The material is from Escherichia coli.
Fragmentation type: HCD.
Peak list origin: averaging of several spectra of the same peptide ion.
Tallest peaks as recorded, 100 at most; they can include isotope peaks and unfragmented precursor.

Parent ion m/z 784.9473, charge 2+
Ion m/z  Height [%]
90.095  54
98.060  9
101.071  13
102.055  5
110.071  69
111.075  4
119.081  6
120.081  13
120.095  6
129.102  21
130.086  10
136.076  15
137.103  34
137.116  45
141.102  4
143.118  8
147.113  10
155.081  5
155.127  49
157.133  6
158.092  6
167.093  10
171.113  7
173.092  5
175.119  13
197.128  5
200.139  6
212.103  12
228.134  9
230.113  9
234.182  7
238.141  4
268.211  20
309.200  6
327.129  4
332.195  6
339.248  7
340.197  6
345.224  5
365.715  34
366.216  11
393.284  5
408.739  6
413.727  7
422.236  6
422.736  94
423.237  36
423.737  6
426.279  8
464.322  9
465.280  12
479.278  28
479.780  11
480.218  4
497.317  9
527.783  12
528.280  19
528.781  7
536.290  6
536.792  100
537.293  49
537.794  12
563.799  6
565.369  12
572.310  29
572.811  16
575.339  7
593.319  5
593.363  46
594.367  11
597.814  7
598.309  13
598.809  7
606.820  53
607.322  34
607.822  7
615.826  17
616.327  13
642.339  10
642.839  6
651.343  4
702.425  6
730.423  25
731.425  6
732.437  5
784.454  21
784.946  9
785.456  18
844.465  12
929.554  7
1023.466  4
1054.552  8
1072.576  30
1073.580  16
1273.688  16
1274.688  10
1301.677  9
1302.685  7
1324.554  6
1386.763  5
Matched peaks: 155.127 is y1 | 268.211 is y2 | 339.248 is y3 | 426.279 is y4 | 497.317 is y5 | 393.284 is b3 | 464.322 is b4 | 593.363 is b5 | 730.423 is b6 | 844.465 is b7 | 422.736 is b7^2 | 479.278 is b8^2 | 1072.576 is b9 | 536.792 is b9^2 | 572.310 is b10^2 | 615.826 is b11^2 | 1301.677 is b12 | 651.343 is b12^2 | 137.116 is y1-H2O | 413.727 is b7-H2O^2 | 527.783 is b9-H2O^2 | 528.280 is b9-NH3^2 | 563.799 is b10-NH3^2 | 606.820 is b11-H2O^2 | 642.339 is b12-H2O^2 | 565.369 is a5 | 702.425 is a6 | 1273.688 is a12 | 784.946 is parent^2 | 200.139 is int(NL-CO) | 212.103 is int(ASA-H2O) | 228.134 is int(NL) | 230.113 is int(ASA) | 480.218 is int(HNLD) | 102.055 is Imm-E | 110.071 is Imm-H | 111.075 is Imm-H+i | 423.237 is b7^2+i | 423.737 is b7^2+2i | 479.780 is b8^2+i | 528.781 is b9-NH3^2+i | 537.293 is b9^2+i | 537.794 is b9^2+2i | 572.811 is b10^2+i | 594.367 is b5+i | 607.322 is b11-H2O^2+i | 607.822 is b11-H2O^2+2i | 616.327 is b11^2+i | 642.839 is b12-H2O^2+i | 731.425 is b6+i | 732.437 is b6+2i | 1073.580 is b9+i | 1274.688 is a12+i | 1302.685 is b12+i
Peptide candidates:
  R[Label:13C(6)15N(4)]LLAEHNLDASAIK[Label:13C(6)15N(2)] 99%
Mods: a heavy SILAC label on R1 and a heavy SILAC label on K14
Theoretical neutral mass: 1567.8801 Da
Matched intensity: 69%
Protein: Dihydrolipoyllysine-residue succinyltransferase component of 2-oxoglutarate dehydrogenase complex (sucB, P0AFG6)
Taxon: Escherichia coli